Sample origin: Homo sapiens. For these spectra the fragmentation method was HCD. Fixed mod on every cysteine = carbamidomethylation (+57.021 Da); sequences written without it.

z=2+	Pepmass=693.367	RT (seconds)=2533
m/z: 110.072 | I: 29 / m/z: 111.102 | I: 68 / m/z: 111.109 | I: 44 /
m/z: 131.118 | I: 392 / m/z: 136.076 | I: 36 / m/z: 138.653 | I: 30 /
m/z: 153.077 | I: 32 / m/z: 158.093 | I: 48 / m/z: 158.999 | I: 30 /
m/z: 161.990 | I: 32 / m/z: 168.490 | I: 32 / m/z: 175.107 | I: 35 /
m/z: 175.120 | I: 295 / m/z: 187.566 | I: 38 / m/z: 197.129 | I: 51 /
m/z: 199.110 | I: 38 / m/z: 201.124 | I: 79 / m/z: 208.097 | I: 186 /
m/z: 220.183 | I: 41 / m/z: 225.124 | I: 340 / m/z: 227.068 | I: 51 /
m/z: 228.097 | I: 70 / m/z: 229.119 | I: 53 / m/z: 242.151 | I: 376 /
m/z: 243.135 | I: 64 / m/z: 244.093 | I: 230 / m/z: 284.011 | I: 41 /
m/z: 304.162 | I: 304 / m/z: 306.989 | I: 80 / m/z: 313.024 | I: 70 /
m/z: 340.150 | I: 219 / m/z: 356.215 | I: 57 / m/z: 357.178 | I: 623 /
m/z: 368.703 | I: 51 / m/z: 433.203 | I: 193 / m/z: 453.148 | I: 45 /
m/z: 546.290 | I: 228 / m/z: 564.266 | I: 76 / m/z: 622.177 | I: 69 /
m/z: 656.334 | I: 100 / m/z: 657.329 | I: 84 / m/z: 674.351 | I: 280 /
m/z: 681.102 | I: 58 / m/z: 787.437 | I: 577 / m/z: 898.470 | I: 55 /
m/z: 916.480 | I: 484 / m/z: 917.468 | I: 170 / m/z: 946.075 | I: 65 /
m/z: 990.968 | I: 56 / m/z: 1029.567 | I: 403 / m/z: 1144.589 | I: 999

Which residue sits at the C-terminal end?
R, that is, arginine.

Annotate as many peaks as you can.
175.12 is y1; 304.16 is y2; 433.20 is y3; 546.29 is y4; 674.35 is y5; 787.44 is y6; 916.48 is y7; 1029.57 is y8; 1144.59 is y9; 242.15 is b2; 357.18 is b3; 158.09 is y1-17; 656.33 is y5-18; 657.33 is y5-17; 898.47 is y7-18; 225.12 is b2-17; 340.15 is b3-17; 201.12 is DL-28 internal; 229.12 is DL internal; 243.14 is LE internal; 244.09 is QD internal

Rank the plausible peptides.
LQDLELQLEER, probability 99%

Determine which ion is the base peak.
The identity of the m/z 1144.589 peak is y9: the last 9 residues (DLELQLEER), charge 1+.

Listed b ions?
b2 and b3.

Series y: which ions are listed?
y1, y2, y3, y4, y5, y6, y7, y8 and y9.